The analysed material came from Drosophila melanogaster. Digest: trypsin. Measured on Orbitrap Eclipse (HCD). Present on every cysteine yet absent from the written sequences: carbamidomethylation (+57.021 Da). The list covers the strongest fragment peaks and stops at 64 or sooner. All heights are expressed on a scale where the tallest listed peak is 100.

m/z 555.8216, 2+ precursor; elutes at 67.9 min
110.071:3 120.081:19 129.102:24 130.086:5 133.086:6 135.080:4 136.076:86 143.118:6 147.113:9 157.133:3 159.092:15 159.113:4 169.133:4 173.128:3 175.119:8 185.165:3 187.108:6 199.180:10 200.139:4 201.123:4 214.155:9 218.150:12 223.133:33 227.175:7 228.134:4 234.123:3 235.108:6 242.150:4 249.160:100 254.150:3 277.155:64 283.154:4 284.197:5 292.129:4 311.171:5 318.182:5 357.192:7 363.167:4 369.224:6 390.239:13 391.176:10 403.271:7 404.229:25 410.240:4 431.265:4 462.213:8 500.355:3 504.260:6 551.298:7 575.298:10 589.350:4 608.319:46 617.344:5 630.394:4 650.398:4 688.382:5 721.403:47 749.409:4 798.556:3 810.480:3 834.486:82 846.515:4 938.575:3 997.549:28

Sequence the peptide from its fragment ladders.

The uncharged mass of the precursor at m/z 555.8216 (2+) is 1109.629 Da.

y series, reading in from the C-terminus, initial value water plus a proton (19.018):
y1 147.113: +128.095 = K
y2 218.150: +71.037 = A
y3 404.229: +186.079 = W
y4 551.298: +147.069 = F
y5 608.319: +57.021 = G
y6 721.403: +113.084 = L/I
y7 834.486: +113.083 = L/I
y8 997.549: +163.063 = Y
Interval from the last y ion to the full peptide (MH+): 113.09 = L/I

b series, read from the N-terminus, starting from a proton (1.007):
b2 277.155: +276.148 = tentatively L/I + Y, order unknown
b3 390.239: +113.084 = L/I

The spectrum is assigned to IYLLGFWAK, calculated mass 1109.627 Da. The mass differences alone cannot distinguish L from I.

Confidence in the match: 0.99
Assigned peaks: 249.160 -> a(2) | 136.076 -> imm. Y | 834.486 -> y(7) | 277.155 -> b(2) | 721.403 -> y(6) | 608.319 -> y(5) | 997.549 -> y(8) | 404.229 -> y(3) | 129.102 -> y(1)-H2O | 120.081 -> imm. F | 159.092 -> imm. W | 390.239 -> b(3) | 218.150 -> y(2) | 391.176 -> internal GFW | 199.180 -> internal LL-CO | 147.113 -> y(1) | 462.213 -> internal GFWA | 227.175 -> internal LL | 551.298 -> y(4) | 504.260 -> internal LGFW | 284.197 -> internal LLG | 318.182 -> internal LGF | 130.086 -> y(1)-NH3 | 201.123 -> y(2)-NH3 | 200.139 -> y(2)-H2O | 431.265 -> internal LLGF